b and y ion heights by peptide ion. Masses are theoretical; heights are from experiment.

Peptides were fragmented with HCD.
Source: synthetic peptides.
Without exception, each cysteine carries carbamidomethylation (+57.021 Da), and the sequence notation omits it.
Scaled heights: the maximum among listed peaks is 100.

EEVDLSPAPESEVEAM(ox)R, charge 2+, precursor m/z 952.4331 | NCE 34
(175.119,47%) = y1
(259.092,84%) = b2
(358.161,13%) = b3
(473.188,28%) = b4
(532.240,36%) = y9²⁺
(750.345,10%) = y6
(837.377,23%) = y7
(1063.472,46%) = y9
(1134.510,18%) = y10
(1231.562,100%) = y11
(1318.594,30%) = y12

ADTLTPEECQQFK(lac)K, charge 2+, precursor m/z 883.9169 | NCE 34
(147.113,12%) = y1
(187.071,17%) = b2
(288.119,100%) = b3
(347.229,25%) = y2
(401.203,15%) = b4
(494.297,26%) = y3
(502.251,23%) = b5
(584.769,2%) = y8²⁺
(622.356,13%) = y4
(750.414,13%) = y5

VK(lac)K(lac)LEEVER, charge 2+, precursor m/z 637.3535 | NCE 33
(175.119,14%) = y1
(300.192,26%) = b2
(304.162,5%) = y2
(403.230,6%) = y3
(487.761,4%) = y7²⁺
(500.308,14%) = b3
(532.273,10%) = y4
(587.819,13%) = y8²⁺
(613.392,1%) = b4
(661.315,25%) = y5
(774.399,56%) = y6
(974.515,100%) = y7
(1174.631,9%) = y8

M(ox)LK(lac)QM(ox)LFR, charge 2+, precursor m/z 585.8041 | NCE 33
(175.119,54%) = y1
(261.127,14%) = b2
(322.187,44%) = y2
(355.686,1%) = y5²⁺
(435.271,33%) = y3
(455.744,20%) = y6²⁺
(461.243,44%) = b3
(512.286,17%) = y7²⁺
(582.307,40%) = y4
(589.301,7%) = b4
(710.365,100%) = y5
(910.482,87%) = y6
(1023.566,17%) = y7

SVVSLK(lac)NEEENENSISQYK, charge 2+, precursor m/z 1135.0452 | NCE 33
(147.113,13%) = y1
(187.108,83%) = b2
(286.176,25%) = b3
(310.176,34%) = y2
(373.208,16%) = b4
(438.235,11%) = y3
(525.267,100%) = y4
(638.351,25%) = y5
(725.383,26%) = y6
(839.426,28%) = y7
(968.468,20%) = y8
(1082.511,64%) = y9
(1211.554,26%) = y10
(1340.596,43%) = y11
(1469.639,31%) = y12
(1583.682,62%) = y13
(1783.798,31%) = y14
(1896.882,9%) = y15

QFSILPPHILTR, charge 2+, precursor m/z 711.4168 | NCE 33
(175.119,4%) = y1
(276.134,10%) = b2
(276.167,1%) = y2
(363.166,8%) = b3
(368.727,3%) = y6²⁺
(389.251,2%) = y3
(417.253,13%) = y7²⁺
(473.795,1%) = y8²⁺
(476.250,3%) = b4
(502.335,2%) = y4
(589.334,1%) = b5
(639.394,2%) = y5
(736.446,10%) = y6
(833.499,100%) = y7
(946.583,24%) = y8
(1059.667,8%) = y9
(1146.699,26%) = y10
(1293.768,1%) = y11

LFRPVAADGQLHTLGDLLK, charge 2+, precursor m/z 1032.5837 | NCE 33
(147.113,12%) = y1
(260.197,16%) = y2
(373.281,12%) = y3
(417.261,20%) = b3
(488.308,4%) = y4
(528.285,4%) = b10²⁺
(545.329,19%) = y5
(653.357,29%) = b12²⁺
(658.413,12%) = y6
(703.881,18%) = b13²⁺
(759.461,15%) = y7
(760.423,5%) = b14²⁺
(788.933,12%) = b15²⁺
(846.447,100%) = b16²⁺
(870.483,43%) = b8
(896.520,10%) = y8
(902.989,35%) = b17²⁺
(959.531,17%) = b18²⁺
(1055.563,14%) = b10
(1168.647,35%) = b11
(1194.684,15%) = y11
(1305.706,12%) = b12
(1406.754,5%) = b13
(1519.838,9%) = b14
(1647.906,4%) = y16
(1691.886,10%) = b16

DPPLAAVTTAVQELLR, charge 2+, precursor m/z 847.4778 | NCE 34
(175.119,18%) = y1
(213.087,30%) = b2
(310.140,46%) = b3
(401.287,8%) = y3
(423.224,18%) = b4
(494.261,28%) = b5
(530.330,4%) = y4
(565.298,36%) = b6
(658.388,7%) = y5
(664.366,20%) = b7
(757.457,18%) = y6
(765.414,4%) = b8
(789.964,21%) = y15²⁺
(828.494,21%) = y7
(929.541,35%) = y8
(1030.589,100%) = y9
(1129.658,67%) = y10
(1200.695,85%) = y11
(1271.732,75%) = y12
(1384.816,20%) = y13
(1481.869,55%) = y14

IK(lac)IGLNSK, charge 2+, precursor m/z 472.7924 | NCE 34
(147.113,17%) = y1
(234.145,18%) = y2
(314.207,46%) = b2
(348.188,30%) = y3
(416.250,8%) = y7²⁺
(427.292,2%) = b3
(461.272,12%) = y4
(484.313,6%) = b4
(518.293,66%) = y5
(631.377,100%) = y6
(831.493,48%) = y7

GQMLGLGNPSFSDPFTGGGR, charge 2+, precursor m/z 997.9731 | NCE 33
(175.119,5%) = y1
(186.087,25%) = b2
(232.140,1%) = y2
(289.162,3%) = y3
(317.128,11%) = b3
(346.183,7%) = y4
(430.212,1%) = b4
(447.231,5%) = y5
(487.233,3%) = b5
(600.317,3%) = b6
(612.786,3%) = y12²⁺
(691.352,100%) = y7
(771.382,1%) = b8
(806.379,3%) = y8
(893.411,9%) = y9
(1040.480,5%) = y10
(1127.512,8%) = y11
(1224.564,57%) = y12
(1338.607,9%) = y13
(1395.629,23%) = y14
(1508.713,5%) = y15
(1565.734,13%) = y16
(1678.818,3%) = y17

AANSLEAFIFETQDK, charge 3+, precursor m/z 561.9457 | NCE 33
(143.081,8%) = b2
(147.113,7%) = y1
(257.124,3%) = b3
(262.140,16%) = y2
(344.156,4%) = b4
(384.182,6%) = y6²⁺
(390.198,10%) = y3
(457.241,4%) = b5
(491.246,45%) = y4
(586.283,8%) = b6
(620.289,35%) = y5
(657.320,13%) = b7
(767.357,100%) = y6
(804.389,7%) = b8
(880.441,20%) = y7
(1027.510,8%) = y8
(1098.547,5%) = y9
(1227.589,4%) = y10

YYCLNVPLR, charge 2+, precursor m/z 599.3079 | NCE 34
(175.119,24%) = y1
(288.203,8%) = y2
(327.134,11%) = b2
(385.256,32%) = y3
(484.324,10%) = y4
(487.165,9%) = b3
(598.367,36%) = y5
(711.451,41%) = y6
(871.482,100%) = y7
(1034.545,13%) = y8

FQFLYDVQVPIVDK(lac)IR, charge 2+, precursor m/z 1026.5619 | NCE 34
(175.119,12%) = y1
(276.134,78%) = b2
(288.203,2%) = y2
(423.203,34%) = b3
(488.319,27%) = y3
(536.287,4%) = b4
(603.346,7%) = y4
(699.350,2%) = b5
(702.414,5%) = y5
(814.377,2%) = b6
(815.499,2%) = y6
(912.551,100%) = y7
(913.445,2%) = b7
(1011.620,28%) = y8
(1041.504,1%) = b8
(1139.678,35%) = y9
(1238.747,28%) = y10
(1353.774,33%) = y11
(1516.837,30%) = y12
(1629.921,7%) = y13
(1776.990,6%) = y14